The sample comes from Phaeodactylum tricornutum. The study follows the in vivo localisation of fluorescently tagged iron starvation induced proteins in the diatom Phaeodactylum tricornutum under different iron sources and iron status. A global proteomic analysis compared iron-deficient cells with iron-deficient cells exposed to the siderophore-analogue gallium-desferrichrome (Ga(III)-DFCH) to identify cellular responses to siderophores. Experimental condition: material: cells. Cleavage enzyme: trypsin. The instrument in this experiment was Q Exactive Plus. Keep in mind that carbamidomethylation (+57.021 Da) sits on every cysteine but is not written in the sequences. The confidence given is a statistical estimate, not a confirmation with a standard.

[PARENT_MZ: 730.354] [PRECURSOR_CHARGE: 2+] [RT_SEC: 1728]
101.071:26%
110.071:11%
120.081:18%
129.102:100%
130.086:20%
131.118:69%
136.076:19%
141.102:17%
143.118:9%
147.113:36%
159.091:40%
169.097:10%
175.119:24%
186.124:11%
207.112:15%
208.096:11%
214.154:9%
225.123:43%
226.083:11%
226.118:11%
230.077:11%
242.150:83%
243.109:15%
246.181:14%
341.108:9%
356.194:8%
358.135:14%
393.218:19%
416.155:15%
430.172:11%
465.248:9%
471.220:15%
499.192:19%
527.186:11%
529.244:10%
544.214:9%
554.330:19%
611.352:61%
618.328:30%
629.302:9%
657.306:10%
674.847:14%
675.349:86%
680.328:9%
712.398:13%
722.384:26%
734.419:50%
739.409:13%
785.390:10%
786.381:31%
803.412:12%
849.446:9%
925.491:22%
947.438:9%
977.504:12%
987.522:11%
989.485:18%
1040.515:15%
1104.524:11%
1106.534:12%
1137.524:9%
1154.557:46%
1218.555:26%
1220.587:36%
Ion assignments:
| m/z | ion |
|---|---|
| 147.113 | y1 +K |
| 246.181 | y2 +V |
| 393.218 | y3 +M(+15.99) |
| 618.328 | y5 +PQ |
| 675.349 | y6 +G |
| 803.412 | y7 +Q |
| 989.485 | y8 +W |
| 1218.555 | y10 +ND |
| 242.150 | b2 +IQ |
| 356.194 | b3 +N |
| 471.220 | b4 +D |
| 129.102 | y1-18 |
| 130.086 | y1-17 |
| 554.330 | y5-64 |
| 611.352 | y6-64 |
| 739.409 | y7-64 |
| 786.381 | y7-17 |
| 925.491 | y8-64 |
| 1040.515 | y9-64 |
| 1154.557 | y10-64 |
| 225.123 | b2-17 |
| 214.154 | a2 |
| 358.135 | QND internal |
| 416.155 | NDW internal |
| 430.172 | DWQ internal |
| 544.214 | QNDW internal |
| 101.071 | imm Q |
| 159.091 | imm W |
Interpretation: IQNDWQGPQM(+15.99)VK
Confidence in the match: almost certain, 99%
PTMs: oxidation on M10 | Bond coverage: 9 of 11 | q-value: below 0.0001 | Protein: Uncharacterized protein (PTTT1_LOCUS5717, A0A8J9SW73) | Residues: 30-41 | Taxon: Phaeodactylum tricornutum | Observed mass: 1458.693 Da | Order taken from the database: I1-Q2, P8-Q9